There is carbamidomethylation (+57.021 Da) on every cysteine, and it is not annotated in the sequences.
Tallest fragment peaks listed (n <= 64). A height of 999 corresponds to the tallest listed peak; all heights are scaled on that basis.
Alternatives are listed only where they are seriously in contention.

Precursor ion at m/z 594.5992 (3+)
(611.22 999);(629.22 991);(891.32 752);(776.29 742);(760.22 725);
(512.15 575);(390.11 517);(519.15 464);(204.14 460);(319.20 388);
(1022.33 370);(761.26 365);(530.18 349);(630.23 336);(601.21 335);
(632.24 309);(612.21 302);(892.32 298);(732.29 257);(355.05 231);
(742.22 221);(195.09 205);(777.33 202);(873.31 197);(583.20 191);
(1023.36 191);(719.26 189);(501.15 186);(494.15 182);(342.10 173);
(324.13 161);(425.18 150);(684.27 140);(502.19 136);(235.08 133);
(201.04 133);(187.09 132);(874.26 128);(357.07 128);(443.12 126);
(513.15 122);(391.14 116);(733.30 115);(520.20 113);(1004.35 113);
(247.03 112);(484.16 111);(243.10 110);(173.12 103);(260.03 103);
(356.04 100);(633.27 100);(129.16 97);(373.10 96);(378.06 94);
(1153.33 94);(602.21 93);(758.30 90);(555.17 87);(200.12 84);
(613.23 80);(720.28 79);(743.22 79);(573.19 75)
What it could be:
1. HGFTSVMMDGSLEADGK | firm
Mods: none | Monoisotopic mass: 1780.7760 Da | Error: -0.1 ppm | Intensity explained: 79% | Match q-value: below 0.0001 | Source protein: Fructose-1,6-bisphosphate aldolase (Tery_4099, Q10XB7)
Peaks accounted for: 195.09 = b2; 204.14 = y2; 260.03 = y5++; 319.20 = y3; 324.13 = b3-H2O; 342.10 = b3; 373.10 = y4-NH3; 390.11 = y4; 391.14 = y4 13C; 425.18 = b4-H2O; 443.12 = b4; 501.15 = y5-H2O; 512.15 = y10++ or b5-H2O; 519.15 = y5; 520.20 = y5 13C; 530.18 = b5; 601.21 = a6; 611.22 = b6-H2O; 612.21 = b6-H2O 13C; 629.22 = b6; 630.23 = b6 13C; 632.24 = y6; 633.27 = y6 13C; 719.26 = y7; 720.28 = y7 13C; 732.29 = b14++ or a7; 742.22 = b7-H2O; 743.22 = b7-H2O 13C; 758.30 = y8-H2O; 760.22 = b7; 761.26 = b7 13C; 776.29 = y8; 777.33 = y8 13C; 873.31 = b8-H2O or y9-H2O; 891.32 = y9 or b8; 1004.35 = y10-H2O; 1022.33 = y10; 1023.36 = y10 13C; 1153.33 = y11

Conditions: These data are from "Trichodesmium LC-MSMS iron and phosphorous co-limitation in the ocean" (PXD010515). Material from Trichodesmium erythraeum IMS101 was analysed. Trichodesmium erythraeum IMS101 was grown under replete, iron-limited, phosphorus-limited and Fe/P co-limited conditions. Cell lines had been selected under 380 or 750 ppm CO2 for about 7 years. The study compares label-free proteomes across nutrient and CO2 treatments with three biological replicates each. Peptides were generated by digestion with trypsin. Data acquired on Orbitrap Fusion. Fragment m/z values are accurate only to about 0.5.